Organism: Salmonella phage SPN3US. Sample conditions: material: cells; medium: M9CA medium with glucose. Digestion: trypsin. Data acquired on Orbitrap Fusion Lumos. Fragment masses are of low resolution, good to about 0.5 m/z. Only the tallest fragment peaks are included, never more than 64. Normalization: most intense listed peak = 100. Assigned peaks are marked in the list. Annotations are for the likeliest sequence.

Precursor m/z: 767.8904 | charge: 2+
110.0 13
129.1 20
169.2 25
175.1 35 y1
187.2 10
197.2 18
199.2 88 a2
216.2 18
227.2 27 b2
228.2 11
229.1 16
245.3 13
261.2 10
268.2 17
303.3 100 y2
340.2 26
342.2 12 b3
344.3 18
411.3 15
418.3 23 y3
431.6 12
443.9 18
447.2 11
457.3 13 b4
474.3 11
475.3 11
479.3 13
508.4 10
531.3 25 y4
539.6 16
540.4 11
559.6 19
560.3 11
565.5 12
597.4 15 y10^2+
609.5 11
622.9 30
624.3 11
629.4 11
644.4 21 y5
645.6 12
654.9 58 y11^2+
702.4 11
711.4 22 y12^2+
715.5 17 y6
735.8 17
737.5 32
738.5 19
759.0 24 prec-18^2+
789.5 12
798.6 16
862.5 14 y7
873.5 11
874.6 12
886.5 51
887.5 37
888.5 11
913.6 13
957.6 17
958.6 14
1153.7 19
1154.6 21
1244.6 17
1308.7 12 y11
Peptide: LLN[Deamidated]DTDM[Oxidation]AIIDKR - very strong
Chemical formula: C64H111N17O24S | Precursor error: -3.0 ppm | Share of listed intensity explained: 39% | Bond coverage: 11 of 12 | Observed mass: 1533.766 Da | Residues the ladder does not order: T5-D6